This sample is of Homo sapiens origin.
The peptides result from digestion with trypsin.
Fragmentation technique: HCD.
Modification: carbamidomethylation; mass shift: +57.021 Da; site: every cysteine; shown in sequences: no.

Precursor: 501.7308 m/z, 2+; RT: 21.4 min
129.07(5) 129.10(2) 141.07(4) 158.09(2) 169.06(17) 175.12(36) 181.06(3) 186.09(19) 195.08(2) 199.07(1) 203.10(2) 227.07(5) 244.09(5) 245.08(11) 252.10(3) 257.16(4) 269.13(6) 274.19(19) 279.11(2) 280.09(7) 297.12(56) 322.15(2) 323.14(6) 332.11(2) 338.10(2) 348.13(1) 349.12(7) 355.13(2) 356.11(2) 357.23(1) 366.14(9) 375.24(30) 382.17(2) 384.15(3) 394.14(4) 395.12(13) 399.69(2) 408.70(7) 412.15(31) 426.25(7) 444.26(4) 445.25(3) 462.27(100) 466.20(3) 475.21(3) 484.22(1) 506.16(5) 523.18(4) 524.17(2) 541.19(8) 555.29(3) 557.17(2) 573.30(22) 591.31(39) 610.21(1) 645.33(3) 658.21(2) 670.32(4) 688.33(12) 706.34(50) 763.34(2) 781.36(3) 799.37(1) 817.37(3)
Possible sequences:
  [Gln->pyro-Glu]-QGQDESTVR (0.99)
Modifications: cyclisation to pyroglutamate on the N-terminus | Calculated monoisotopic mass: 1001.4414 Da | Error: +5.6 ppm | Explained intensity: 85% | Stretches of unproven order: Q1-G2
Annotation: 175.12 -> y1+; 274.19 -> y2+; 375.24 -> y3+; 462.27 -> y4+; 591.31 -> y5+; 706.34 -> y6+; 169.06 -> b2+; 297.12 -> b3+; 412.15 -> b4+; 541.19 -> b5+; 158.09 -> y1-NH3+; 257.16 -> y2-NH3+; 357.23 -> y3-H2O+; 444.26 -> y4-H2O+; 445.25 -> y4-NH3+; 573.30 -> y5-H2O+; 688.33 -> y6-H2O+; 817.37 -> y7-NH3+; 408.70 -> y7-H2O++; 279.11 -> b3-H2O+; 280.09 -> b3-NH3+; 394.14 -> b4-H2O+; 395.12 -> b4-NH3+; 523.18 -> b5-H2O+; 610.21 -> b6-H2O+; 141.07 -> a2+; 269.13 -> a3+; 384.15 -> a4+; 186.09 -> GQ internal; 227.07 -> DE-H2O internal; 244.09 -> QD internal; 245.08 -> DE internal; 332.11 -> DES internal